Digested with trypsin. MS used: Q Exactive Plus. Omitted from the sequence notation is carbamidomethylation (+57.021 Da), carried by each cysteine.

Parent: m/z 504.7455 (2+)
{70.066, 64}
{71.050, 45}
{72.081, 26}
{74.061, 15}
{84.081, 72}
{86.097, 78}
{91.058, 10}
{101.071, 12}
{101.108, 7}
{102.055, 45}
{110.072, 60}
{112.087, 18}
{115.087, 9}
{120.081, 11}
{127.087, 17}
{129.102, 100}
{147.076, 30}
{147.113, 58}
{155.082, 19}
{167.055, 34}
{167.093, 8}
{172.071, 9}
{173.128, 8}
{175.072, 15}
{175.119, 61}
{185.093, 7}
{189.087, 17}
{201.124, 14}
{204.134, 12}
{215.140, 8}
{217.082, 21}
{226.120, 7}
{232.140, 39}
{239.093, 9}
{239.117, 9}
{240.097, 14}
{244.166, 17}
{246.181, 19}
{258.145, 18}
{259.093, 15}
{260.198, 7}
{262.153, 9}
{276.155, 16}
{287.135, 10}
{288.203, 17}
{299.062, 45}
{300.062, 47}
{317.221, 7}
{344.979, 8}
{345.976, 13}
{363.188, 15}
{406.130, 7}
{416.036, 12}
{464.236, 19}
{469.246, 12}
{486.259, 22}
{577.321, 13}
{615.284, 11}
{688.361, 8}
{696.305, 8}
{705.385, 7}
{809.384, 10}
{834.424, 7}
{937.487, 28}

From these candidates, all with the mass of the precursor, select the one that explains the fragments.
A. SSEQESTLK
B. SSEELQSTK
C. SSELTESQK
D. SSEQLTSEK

SSEQLTSEK, candidate D. The b and y ions that match come to 6 for A, 4 for B, 4 for C and 8 for D.

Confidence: 99%
Assignments: y1 at 147.113 | y2 at 276.155 | y3 at 363.188 | y4 at 464.236 | y5 at 577.321 | y6 at 705.385 | y7 at 834.424 | b2 at 175.072 | y1-18 at 129.102 | y2-18 at 258.145 | a2 at 147.076 | imm(T) at 74.061 | imm(K-17) at 84.081 | imm(L/I) at 86.097 | imm(Q) at 101.071 | imm(K) at 101.108 | imm(E) at 102.055